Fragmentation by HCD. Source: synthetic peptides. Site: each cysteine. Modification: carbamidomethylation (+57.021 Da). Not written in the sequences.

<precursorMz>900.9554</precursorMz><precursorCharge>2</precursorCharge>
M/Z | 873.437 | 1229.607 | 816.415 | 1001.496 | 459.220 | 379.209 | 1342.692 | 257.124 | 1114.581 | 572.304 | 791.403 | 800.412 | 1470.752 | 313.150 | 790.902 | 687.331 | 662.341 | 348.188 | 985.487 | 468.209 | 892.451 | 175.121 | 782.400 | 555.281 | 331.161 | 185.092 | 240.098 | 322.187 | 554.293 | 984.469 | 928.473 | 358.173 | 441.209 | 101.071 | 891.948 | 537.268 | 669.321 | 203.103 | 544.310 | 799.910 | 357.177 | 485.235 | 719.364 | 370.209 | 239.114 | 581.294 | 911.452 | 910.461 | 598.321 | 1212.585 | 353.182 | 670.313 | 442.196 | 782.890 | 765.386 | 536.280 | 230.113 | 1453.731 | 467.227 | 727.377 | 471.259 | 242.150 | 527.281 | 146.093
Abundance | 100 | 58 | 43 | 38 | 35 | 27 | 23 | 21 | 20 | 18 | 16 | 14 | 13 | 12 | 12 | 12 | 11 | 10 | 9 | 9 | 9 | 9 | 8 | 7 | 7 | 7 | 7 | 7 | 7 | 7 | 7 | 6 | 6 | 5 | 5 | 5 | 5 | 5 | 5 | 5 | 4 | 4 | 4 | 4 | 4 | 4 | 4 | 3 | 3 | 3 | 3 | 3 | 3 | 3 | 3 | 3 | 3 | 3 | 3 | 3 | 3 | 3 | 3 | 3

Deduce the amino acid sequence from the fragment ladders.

The precursor m/z of 900.9554 at charge 2+ translates to a neutral mass of 1799.896 Da.

The y series goes from the C-terminus, and its starting value is water plus a proton (19.018):
y1 175.121: +156.103 = R
y2 322.187: +147.066 = F
y3 379.209: +57.022 = G
y5 662.341: +283.132 = a gap, perhaps P + W
y6 719.364: +57.023 = G
y7 816.415: +97.051 = P
y8 873.437: +57.022 = G
y9 1001.496: +128.059 = Q
y10 1114.581: +113.085 = L/I
y11 1229.607: +115.026 = D
y12 1342.692: +113.085 = L/I
y13 1470.752: +128.060 = Q
Between the last y ion and the whole peptide (MH+): 330.15 = an unresolved gap

Start at 1.007 (a proton) and follow the b series from the N-terminus:
b2 203.103: +202.096 = a gap, perhaps A + M, or T + T
b3 331.161: +128.058 = Q
b4 459.220: +128.059 = Q
b5 572.304: +113.084 = L/I
b6 687.331: +115.027 = D
b7 800.412: +113.081 = L/I
b8 928.473: +128.061 = Q
b9 985.487: +57.014 = G

So far the sequence reads [gap 202.096]QQLDLQGPG[gap 283.132]GFR, with masses in place of the unread parts. Leu and Ile weigh the same, so both are written L.

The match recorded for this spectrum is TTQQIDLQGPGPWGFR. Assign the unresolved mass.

202.096 = TT (calculated 202.095)
283.132 = PW (calculated 283.132)
Peptide mass: 1799.895 Da (calculated).

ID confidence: very strong, 99%
Peak annotations:
* 175.12 = y1
* 322.19 = y2
* 379.21 = y3
* 662.34 = y5
* 719.36 = y6
* 816.42 = y7
* 873.44 = y8
* 1001.50 = y9
* 1114.58 = y10
* 1229.61 = y11
* 1342.69 = y12
* 1470.75 = y13
* 799.91 = y14 2+
* 203.10 = b2
* 331.16 = b3
* 459.22 = b4
* 572.30 = b5
* 687.33 = b6
* 800.41 = b7
* 928.47 = b8
* 985.49 = b9
* 984.47 = y9-NH3
* 1212.59 = y11-NH3
* 1453.73 = y13-NH3
* 790.90 = y14-H2O 2+
* 185.09 = b2-H2O
* 313.15 = b3-H2O
* 441.21 = b4-H2O
* 442.20 = b4-NH3
* 554.29 = b5-H2O
* 555.28 = b5-NH3
* 669.32 = b6-H2O
* 782.40 = b7-H2O
* 910.46 = b8-H2O
* 911.45 = b8-NH3
* 544.31 = a5
* 891.95 = prec-H2O 2+
* 892.45 = prec-NH3 2+
* 230.11 = int(TQ)
* 242.15 = int(QI)
* 257.12 = int(QQ)
* 357.18 = int(QID)
* 358.17 = int(TQQ)
* 370.21 = int(QQI)
* 471.26 = int(TQQI)
* 485.24 = int(QQID)
* 101.07 = imm(Q)
* 791.40 = y14-H2O 2+ 13C